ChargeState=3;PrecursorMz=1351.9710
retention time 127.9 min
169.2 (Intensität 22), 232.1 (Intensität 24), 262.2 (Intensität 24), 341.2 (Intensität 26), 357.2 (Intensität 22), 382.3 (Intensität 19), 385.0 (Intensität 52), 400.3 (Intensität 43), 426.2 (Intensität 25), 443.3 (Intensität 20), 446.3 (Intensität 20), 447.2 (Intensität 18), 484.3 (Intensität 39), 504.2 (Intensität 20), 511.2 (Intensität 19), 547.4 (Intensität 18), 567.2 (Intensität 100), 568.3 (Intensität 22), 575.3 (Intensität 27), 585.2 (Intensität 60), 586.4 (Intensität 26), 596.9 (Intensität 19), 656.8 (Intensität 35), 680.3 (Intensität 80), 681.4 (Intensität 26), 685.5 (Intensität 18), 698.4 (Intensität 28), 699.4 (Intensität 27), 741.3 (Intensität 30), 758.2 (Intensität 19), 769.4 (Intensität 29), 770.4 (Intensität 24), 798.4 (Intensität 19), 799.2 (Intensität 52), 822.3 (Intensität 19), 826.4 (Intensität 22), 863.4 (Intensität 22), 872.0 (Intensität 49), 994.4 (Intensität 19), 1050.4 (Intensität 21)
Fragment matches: 232.1 = y2+, 822.3 = y7+, 656.8 = y12++, 798.4 = y15++, 872.0 = y16++, 1050.4 = y20++, 169.2 = b2+, 575.3 = b5+
Sequence: APMM(ox)QTADGQIEESYSISAGLDFPSVGPQHAYLNSIGR (outside chance, 35%); alternatively APM(ox)MQTADGQIEESYSISAGLDFPSVGPQHAYLNSIGR (outside chance, 20%)
Same sequence; the site is what is uncertain.
Observed mass: 4052.891 Da

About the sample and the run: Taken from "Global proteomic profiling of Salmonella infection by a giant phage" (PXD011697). Taxon: Salmonella phage SPN3US. The study asks whether mass spectrometry can characterise the proteome of the giant Salmonella phage SPN3US during liquid infection of Salmonella Typhimurium. Cultures were infected with phage or mock-infected with buffer and sampled at several time points after infection. Whole-cell proteins were separated by SDS-PAGE and each lane was cut into slices for LC-MS/MS. Sample details: material: cells; medium: M9CA medium with glucose. Proteolysis: trypsin. The instrument used was Orbitrap Fusion Lumos. Fragment masses are of low resolution, good to about 0.5 m/z.